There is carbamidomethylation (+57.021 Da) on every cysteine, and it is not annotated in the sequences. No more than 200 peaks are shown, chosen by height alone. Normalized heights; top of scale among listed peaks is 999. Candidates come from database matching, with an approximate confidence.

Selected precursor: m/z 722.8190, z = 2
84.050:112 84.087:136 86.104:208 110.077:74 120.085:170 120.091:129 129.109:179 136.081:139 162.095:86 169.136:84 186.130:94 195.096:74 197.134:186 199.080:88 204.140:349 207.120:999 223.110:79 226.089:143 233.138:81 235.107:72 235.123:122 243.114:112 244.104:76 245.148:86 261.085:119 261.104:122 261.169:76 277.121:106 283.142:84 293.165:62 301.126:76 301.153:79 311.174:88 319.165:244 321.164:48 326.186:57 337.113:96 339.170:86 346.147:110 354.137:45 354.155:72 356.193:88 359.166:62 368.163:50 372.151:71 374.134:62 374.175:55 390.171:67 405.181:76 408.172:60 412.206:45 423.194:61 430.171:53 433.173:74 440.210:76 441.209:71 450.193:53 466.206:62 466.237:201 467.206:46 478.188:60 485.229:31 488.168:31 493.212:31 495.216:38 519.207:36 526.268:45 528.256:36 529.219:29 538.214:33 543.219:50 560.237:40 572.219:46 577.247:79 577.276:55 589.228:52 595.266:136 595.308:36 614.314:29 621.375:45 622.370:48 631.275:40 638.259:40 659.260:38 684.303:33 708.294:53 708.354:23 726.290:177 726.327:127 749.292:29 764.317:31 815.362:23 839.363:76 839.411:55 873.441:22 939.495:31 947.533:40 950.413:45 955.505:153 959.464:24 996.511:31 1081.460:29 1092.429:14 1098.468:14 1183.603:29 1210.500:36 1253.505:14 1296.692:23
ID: SFENQIMEFDGK
ID confidence: 0.99
Modifications: none
Molecular formula: C63H93N15O22S
Cleavages seen: 9 of 11
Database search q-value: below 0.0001
Observed mass: 1443.623 Da
Peak annotations: 204.140 [y2] | 207.120 [a2] | 235.107 [b2] | 301.153 [y3-H2O] | 319.165 [y3] | 346.147 [b3-H2O] | 354.137 [int. ENQ-H2O] | 356.193 [int. NQI] | 372.151 [int. ENQ] | 374.175 [int. IME] | 466.237 [y4] | 478.188 [b4] | 577.276 [y5-H2O] | 589.228 [b5-NH3] | 595.266 [y5] | 708.294 [y6-H2O] | 726.327 [y6] | 839.411 [y7] | 950.413 [y8-NH3] | 1081.460 [y9] | 1210.500 [y10]

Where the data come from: Experimental condition: organism: Helicobacter pylori. Proteins were digested with trypsin.